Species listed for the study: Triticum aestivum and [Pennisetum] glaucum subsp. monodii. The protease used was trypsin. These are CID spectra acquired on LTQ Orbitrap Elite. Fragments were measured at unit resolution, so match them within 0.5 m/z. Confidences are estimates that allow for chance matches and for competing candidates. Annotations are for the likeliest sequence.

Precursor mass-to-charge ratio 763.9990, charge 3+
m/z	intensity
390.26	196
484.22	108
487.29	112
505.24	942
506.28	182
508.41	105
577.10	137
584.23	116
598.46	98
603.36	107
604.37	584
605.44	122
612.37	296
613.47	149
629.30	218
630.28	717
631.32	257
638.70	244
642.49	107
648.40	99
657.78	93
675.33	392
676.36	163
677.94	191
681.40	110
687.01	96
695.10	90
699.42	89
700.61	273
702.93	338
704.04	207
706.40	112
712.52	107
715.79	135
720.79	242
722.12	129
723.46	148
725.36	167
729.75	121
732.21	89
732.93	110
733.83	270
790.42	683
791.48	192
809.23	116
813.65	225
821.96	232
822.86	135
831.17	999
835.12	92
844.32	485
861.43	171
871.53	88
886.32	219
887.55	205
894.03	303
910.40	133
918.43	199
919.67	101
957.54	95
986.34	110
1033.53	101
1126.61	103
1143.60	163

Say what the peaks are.
y(3) +SQR 390.26, y(4) +D 505.24, y(5) +V 604.37, y(6) +A 675.33, y(7) +D 790.42, y(8) +A 861.43, y(9) +G 918.43, y(10) +D 1033.53, y(13)++ +EQN 702.93, y(15)++ +QQ 831.17, b(6) 630.28, b(8) +QQ 886.32, b(12)++ 687.01, b(16)++ 844.32, b(12)-H2O++ 677.94, b(11)++ or y(12)-H2O++ 629.30, y(4) isotope 506.28, y(5) isotope 605.44, b(6) isotope 631.32, y(6) isotope 676.36, y(7) isotope 791.48

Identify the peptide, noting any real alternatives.
TEQDGVQQEQNDGADAVDSQR [very strong, 99%]

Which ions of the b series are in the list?
b6, b8, b12 and b16.

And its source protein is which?
Importin N-terminal domain-containing protein (CFC21_040788, A0A9R1JTD0, Triticum aestivum), residues 886 to 906; the same sequence is also encoded elsewhere (other genes: 1).

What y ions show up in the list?
y3, y4, y5, y6, y7, y8, y9, y10, y13 and y15.

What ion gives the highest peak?
For m/z 831.17, the assignment is y(15)++: the last 15 residues (QQEQNDGADAVDSQR), charge 2+.